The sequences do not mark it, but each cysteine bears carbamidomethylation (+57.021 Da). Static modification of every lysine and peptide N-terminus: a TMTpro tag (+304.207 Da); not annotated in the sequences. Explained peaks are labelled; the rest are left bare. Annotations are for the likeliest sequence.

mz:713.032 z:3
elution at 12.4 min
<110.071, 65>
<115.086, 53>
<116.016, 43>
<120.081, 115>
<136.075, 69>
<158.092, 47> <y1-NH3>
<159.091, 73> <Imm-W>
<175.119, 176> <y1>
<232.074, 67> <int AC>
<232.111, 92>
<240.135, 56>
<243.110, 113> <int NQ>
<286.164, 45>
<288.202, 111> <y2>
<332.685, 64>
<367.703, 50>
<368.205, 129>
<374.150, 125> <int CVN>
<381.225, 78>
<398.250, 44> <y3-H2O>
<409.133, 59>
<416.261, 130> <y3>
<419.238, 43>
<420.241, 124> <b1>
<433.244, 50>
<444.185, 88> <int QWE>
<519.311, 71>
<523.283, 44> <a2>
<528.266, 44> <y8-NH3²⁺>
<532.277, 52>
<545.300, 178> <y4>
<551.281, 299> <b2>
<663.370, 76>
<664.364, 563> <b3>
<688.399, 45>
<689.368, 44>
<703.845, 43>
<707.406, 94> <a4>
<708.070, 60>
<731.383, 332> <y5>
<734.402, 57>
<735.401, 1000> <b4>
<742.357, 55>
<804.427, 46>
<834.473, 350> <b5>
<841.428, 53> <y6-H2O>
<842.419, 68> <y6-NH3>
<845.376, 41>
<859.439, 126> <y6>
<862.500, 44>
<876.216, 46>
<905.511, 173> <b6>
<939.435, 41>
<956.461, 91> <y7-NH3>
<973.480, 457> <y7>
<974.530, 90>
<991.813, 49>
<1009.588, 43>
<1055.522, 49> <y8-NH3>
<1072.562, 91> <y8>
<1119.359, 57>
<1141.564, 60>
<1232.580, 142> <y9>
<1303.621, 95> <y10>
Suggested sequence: DMLAVACVNQWEQLR, 99%
Bonds covered: 14 of 14
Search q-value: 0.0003

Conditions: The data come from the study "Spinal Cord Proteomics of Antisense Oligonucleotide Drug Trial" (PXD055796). The biological source of the sample is Homo sapiens. The digestion used trypsin. Instrument: Orbitrap Astral; fragmentation: HCD.